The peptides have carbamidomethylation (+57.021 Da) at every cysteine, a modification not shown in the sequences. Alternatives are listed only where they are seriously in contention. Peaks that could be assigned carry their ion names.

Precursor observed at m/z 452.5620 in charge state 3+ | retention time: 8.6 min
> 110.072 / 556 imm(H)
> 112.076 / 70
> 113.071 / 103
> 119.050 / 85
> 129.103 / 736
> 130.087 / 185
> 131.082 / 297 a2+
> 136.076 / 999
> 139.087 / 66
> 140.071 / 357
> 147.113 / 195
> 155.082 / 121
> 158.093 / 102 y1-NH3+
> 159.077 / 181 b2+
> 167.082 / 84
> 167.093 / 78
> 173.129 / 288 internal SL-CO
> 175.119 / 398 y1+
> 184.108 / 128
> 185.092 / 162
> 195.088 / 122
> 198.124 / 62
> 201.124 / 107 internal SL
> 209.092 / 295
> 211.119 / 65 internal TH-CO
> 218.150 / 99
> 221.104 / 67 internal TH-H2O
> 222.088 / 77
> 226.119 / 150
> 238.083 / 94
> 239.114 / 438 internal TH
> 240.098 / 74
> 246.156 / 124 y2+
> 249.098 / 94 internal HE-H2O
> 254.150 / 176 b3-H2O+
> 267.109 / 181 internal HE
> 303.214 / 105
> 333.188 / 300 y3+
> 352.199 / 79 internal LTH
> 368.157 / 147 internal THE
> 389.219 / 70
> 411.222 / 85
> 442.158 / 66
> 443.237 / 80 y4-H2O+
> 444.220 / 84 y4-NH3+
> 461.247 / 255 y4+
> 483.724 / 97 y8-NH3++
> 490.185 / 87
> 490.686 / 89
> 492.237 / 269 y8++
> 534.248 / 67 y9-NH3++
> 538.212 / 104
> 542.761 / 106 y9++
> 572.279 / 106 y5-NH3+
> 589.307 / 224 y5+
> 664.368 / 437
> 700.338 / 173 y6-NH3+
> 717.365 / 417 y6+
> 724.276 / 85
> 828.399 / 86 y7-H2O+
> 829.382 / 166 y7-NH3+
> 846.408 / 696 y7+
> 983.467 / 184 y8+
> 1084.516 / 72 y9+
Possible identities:
1. ASLTHEQQQSAR, 99%
Calculated mass: 1354.6589 Da
Precursor mass error: +3.9 ppm
Protein match: MICOS complex subunit Mic25 (Chchd6, Q91VN4)
Residues: 163-174
Neutral mass: 1354.664 Da

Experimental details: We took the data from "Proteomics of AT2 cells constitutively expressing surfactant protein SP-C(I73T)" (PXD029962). Origin (species): Mus musculus. The sample: strain: C57BL/6J; material: isolated lung alveolar type 2 cells; genotype: Sftpc I73T knock-in with Emc3 deletion in AT2 cells (I73T/CreERT;Emc3 flox/flox). Proteolysis was carried out with trypsin. Acquisition: HCD on Q Exactive HF.